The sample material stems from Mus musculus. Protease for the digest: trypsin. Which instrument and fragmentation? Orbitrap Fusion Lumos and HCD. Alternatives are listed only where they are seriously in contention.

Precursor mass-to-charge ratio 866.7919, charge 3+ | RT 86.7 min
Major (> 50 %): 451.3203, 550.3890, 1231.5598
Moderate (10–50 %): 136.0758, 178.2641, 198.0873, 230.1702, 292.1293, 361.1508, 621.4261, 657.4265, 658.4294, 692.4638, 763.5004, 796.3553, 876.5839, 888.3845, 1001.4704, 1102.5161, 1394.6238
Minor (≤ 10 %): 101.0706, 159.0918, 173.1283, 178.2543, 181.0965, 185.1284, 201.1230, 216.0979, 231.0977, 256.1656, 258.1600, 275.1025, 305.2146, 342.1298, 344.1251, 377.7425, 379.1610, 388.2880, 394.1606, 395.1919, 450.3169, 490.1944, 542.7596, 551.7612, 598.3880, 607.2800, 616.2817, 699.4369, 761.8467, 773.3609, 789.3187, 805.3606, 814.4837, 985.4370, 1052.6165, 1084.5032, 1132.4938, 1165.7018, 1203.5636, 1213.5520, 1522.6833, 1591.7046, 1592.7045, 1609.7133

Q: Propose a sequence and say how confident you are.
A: {"VWSRDEDITEYQSILAAAVK(+304.21)": "90%"}

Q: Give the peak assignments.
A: 101.0706 (immonium Q) | 136.0758 (immonium Y) | 159.0918 (immonium W) | 173.1283 (internal-SI-CO) | 185.1284 (internal-LA) | 198.0873 (internal-QS-H2O) | 201.1230 (internal-SI) | 216.0979 (internal-QS) | 231.0977 (internal-TE) | 256.1656 (internal-LAA) | 258.1600 (a(2)) | 292.1293 (internal-YQ) | 305.2146 (cleaved tag) | 361.1508 (internal-YQS-H2O) | 379.1610 (internal-YQS) | 394.1606 (internal-TEY) | 451.3203 (y(1)) | 542.7596 (b(9)-H2O^2+) | 550.3890 (y(2)) | 551.7612 (b(9)^2+) | 607.2800 (b(10)-H2O^2+) | 616.2817 (b(10)^2+) | 621.4261 (y(3)) | 692.4638 (y(4)) | 761.8467 (b(12)^2+) | 763.5004 (y(5)) | 773.3609 (b(6)) | 796.3553 (b(13)-H2O^2+) | 805.3606 (b(13)^2+) | 876.5839 (y(6)) | 888.3845 (b(7)) | 1001.4704 (b(8)) | 1084.5032 (b(9)-H2O) | 1102.5161 (b(9)) | 1203.5636 (a(10)) | 1213.5520 (b(10)-H2O) | 1231.5598 (b(10)) | 1394.6238 (b(11)) | 1522.6833 (b(12)) | 1591.7046 (b(13)-H2O) | 1592.7045 (b(13)-H2O isotope) | 1609.7133 (b(13))